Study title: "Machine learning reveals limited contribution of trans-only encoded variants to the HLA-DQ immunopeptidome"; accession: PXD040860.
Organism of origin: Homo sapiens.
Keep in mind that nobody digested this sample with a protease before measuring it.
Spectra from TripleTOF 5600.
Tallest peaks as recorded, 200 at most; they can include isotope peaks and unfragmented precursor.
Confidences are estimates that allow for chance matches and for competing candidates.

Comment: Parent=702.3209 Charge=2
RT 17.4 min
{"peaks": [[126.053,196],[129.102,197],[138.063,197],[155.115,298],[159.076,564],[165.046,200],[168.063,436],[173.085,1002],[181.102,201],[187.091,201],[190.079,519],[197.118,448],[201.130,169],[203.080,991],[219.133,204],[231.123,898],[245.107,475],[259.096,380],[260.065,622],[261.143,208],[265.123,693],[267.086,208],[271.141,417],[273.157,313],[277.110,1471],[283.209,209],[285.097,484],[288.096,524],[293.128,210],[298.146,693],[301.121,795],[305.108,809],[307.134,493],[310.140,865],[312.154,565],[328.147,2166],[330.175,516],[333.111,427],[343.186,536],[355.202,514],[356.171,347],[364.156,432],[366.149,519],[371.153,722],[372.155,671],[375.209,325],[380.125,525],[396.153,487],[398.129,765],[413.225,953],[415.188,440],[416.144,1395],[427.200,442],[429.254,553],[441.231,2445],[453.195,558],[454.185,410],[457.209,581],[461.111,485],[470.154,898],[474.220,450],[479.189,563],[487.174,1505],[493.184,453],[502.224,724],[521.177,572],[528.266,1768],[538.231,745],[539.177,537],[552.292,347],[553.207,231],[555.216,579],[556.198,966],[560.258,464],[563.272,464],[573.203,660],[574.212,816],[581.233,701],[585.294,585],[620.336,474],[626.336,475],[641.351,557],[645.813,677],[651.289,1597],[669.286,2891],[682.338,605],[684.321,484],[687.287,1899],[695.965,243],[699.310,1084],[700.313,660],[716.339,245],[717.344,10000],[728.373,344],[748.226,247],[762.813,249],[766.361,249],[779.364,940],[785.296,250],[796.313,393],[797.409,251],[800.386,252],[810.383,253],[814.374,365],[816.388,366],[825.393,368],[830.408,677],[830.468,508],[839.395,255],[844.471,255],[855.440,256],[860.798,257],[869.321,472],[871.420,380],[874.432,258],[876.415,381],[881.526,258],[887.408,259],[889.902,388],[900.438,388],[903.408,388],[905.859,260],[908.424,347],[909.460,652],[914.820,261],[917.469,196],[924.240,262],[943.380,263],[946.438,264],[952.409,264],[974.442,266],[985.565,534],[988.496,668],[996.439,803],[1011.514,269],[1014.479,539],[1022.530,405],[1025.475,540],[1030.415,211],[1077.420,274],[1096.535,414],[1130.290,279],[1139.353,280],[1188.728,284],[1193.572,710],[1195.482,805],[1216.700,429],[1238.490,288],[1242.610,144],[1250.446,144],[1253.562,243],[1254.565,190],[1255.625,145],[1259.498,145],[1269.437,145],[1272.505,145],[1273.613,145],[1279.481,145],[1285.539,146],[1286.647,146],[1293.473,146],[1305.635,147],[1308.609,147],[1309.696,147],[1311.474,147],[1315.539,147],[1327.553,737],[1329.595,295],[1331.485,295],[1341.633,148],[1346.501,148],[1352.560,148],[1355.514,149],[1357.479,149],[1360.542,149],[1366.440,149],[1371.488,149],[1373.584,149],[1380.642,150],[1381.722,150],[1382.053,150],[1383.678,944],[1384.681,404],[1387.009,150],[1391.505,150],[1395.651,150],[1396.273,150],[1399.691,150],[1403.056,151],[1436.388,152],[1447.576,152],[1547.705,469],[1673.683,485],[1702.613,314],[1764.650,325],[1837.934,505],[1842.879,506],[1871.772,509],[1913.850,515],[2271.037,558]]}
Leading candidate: DDGQASIPTEISGN
Assignment confidence: good, 90%
Lower-ranked matches: nothing close
Modified residues: none
Chemical formula: C56H90N16O26
Theoretical neutral mass: 1402.6212 Da
Error: +4.3 ppm
Share of listed intensity explained: 35%
Bond coverage: 6 of 13
Source protein: Bridge-like lipid transfer protein family member 1 (BLTP1, Q2LD37)
Location: 1273-1286
Observed mass: 1402.627 Da
Residues the ladder does not order: D1-Q4, P8-I11, G13-N14
Peak identities:
y7 717.344
b7-H2O 669.286
int(IPTE) 441.231
int(PTE) 328.147
b7 687.287
int(PTEIS) 528.266
b5 487.174
y3 277.110
b4 416.144
y7-H2O 699.310
b6-H2O 556.198
b5-NH3 470.154
int(PTE-H2O) 310.140
b6 574.212
b10-H2O 996.439
b4-H2O 398.129
y5-NH3 502.224
y8 830.408
y10 988.496
y7-H2O 13C 700.313
y2 190.079
y9-NH3 900.438
y3-H2O 259.096
b13-H2O 1253.562
y9 917.469
b13-H2O 13C 1254.565